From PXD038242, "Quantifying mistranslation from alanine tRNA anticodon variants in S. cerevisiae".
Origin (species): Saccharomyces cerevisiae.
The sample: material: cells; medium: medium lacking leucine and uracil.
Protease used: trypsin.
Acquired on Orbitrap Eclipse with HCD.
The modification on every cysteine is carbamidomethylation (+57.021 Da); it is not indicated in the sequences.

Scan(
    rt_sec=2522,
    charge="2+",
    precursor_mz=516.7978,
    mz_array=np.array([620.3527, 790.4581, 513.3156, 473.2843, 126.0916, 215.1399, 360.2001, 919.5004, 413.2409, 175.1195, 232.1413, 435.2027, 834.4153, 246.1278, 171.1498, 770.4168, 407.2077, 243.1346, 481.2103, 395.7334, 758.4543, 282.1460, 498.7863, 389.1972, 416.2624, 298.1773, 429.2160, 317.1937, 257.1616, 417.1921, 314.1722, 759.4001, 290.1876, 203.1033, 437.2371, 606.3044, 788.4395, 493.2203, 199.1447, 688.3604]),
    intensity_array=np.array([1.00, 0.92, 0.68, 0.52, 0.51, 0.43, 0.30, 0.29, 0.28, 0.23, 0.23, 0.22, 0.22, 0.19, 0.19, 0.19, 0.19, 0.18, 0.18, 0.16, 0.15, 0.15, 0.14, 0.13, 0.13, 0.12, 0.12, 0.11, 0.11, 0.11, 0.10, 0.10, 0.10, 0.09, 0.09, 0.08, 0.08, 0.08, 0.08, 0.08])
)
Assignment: LEK(ac)FLQGR, probability 99%
Mods: acetylation on K3; Mass error: +4.5 ppm; Share of listed intensity explained: 55%; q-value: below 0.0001; Neutral mass: 1031.581 Da
What each peak is:
| m/z | ion |
|---|---|
| 620.35 | y5 |
| 790.46 | y6 |
| 473.28 | y4 |
| 126.09 | K(ac)-NH3 immonium |
| 215.14 | a2 |
| 360.20 | y3 |
| 919.50 | y7 |
| 413.24 | b3 |
| 175.12 | y1 |
| 232.14 | y2 |
| 243.13 | b2 |
| 395.73 | y6²⁺ |